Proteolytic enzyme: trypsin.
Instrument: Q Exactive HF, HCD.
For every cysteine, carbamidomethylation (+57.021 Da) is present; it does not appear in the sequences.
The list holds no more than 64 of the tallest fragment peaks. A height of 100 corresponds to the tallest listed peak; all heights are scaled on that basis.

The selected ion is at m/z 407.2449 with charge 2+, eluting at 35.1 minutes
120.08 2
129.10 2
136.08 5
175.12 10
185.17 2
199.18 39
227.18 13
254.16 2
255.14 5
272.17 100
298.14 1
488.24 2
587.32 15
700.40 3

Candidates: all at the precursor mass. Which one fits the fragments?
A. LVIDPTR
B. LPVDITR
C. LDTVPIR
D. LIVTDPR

Candidate D. The b and y ions that match come to 3 for A, 2 for B, 2 for C and 6 for D.

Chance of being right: 99%
Explained peaks: {"175.12": "y1", "199.18": "a2", "227.18": "b2", "254.16": "y2-H2O", "255.14": "y2-NH3", "272.17": "y2", "488.24": "y4", "587.32": "y5", "700.40": "y6"}